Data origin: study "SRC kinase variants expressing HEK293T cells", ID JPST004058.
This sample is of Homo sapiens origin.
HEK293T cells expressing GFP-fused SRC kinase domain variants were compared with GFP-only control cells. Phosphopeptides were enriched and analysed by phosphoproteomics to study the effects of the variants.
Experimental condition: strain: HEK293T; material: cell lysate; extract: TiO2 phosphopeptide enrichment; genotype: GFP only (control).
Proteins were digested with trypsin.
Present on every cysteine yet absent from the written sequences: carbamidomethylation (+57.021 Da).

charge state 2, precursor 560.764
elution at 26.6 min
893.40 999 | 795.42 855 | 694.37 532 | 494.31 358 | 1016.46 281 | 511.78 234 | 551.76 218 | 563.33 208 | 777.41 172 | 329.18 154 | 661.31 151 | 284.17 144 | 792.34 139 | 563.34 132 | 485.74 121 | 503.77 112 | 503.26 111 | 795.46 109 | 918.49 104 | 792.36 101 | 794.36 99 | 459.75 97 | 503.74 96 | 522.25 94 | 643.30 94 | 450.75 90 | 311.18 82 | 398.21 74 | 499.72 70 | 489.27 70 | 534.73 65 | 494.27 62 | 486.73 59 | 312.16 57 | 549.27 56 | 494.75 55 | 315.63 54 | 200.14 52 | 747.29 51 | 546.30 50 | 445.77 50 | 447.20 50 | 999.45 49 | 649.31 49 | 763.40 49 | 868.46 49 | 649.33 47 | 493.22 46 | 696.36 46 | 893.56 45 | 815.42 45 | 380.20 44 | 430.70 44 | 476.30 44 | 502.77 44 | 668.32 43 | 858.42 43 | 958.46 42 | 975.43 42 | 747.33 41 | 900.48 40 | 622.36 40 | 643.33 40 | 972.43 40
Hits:
#1 NLTMS(+79.97)PLHK: 99%
Molecular formula: C45H78N13O16PS
Intensity explained: 59%
Bond coverage: 6 of 8
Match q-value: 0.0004
From protein: Histone-lysine N-methyltransferase 2D (KMT2D, O14686)
Organism: Homo sapiens
Matched peaks:
| m/z | ion |
|---|---|
| 893.40 | y7 |
| 795.42 | y7-H3PO4 |
| 694.37 | y6-H3PO4 |
| 494.31 | y4 |
| 511.78 | p-H3PO4++ |
| 551.76 | p-H2O++ |
| 563.33 | y5-H3PO4 |
| 329.18 | b3 |
| 661.31 | y5 |
| 284.17 | y2 |
| 792.34 | y6 |
| 503.74 | y8++ |
| 643.30 | y5-H2O |
| 311.18 | b3-H2O |
| 398.21 | y7-H3PO4++ |
| 312.16 | b3-NH3 |
| 494.75 | y8-H2O++ |
| 447.20 | y7++ |
| 476.30 | y4-H2O |